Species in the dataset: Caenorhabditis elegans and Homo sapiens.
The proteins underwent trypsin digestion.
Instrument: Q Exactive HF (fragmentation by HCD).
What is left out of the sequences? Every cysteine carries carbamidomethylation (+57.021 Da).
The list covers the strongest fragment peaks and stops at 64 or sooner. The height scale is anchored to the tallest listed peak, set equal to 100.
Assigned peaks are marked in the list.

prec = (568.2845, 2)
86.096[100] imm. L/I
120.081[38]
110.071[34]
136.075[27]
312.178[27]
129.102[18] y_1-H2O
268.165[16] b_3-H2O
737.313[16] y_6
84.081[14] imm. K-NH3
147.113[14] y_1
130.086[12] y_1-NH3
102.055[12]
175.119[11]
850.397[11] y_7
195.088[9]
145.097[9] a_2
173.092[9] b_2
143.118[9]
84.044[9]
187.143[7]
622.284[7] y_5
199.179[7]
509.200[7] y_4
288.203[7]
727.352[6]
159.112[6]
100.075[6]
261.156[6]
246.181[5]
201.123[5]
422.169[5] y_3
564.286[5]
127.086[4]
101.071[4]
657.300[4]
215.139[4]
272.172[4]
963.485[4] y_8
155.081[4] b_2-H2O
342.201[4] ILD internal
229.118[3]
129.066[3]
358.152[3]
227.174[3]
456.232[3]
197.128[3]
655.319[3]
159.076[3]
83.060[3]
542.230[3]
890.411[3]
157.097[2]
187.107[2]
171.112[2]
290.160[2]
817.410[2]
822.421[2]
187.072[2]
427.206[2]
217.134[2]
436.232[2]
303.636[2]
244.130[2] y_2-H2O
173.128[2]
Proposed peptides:
1) ATILDLSCN[Deamidated]K (confidence 0.98)
PTMs: deamidation on N9
Formula: C47H82N12O18S
Theoretical neutral mass: 1134.5591 Da
Error: -4.1 ppm
Protein: Leucine-rich repeat-containing protein 59 (LRRC59, Q96AG4)
Order not shown by the fragments: A1-T2, C8-N9